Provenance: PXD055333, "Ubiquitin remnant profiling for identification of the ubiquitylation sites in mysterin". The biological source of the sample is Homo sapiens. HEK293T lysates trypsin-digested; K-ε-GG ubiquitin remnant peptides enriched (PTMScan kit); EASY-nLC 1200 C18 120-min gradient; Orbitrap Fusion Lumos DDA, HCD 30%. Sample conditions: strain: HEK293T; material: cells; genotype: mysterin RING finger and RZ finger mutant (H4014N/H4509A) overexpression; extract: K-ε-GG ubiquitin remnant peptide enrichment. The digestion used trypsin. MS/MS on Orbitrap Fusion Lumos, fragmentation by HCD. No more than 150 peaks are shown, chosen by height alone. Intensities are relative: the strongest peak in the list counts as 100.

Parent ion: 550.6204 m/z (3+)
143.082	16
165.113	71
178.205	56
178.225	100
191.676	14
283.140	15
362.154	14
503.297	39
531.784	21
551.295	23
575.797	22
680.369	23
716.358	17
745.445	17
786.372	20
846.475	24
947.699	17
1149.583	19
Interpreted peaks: y4 at 503.297 | y5 at 745.445 | y6 at 846.475 | y8^2 at 531.784 | y9 at 1149.583 | b3-H2O at 283.140 | b8-H2O at 786.372
Sequence: QATSISSETK(+114.04)NTLR
Est. probability: 90%
Not ruled out: none
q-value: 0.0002 | Protein: DNA mismatch repair protein Msh6 (MSH6, P52701) | Residues: 325-338 | Protein's organism: Homo sapiens | Residues whose order the peaks leave open: Q1-I5, S7-E8, N11-R14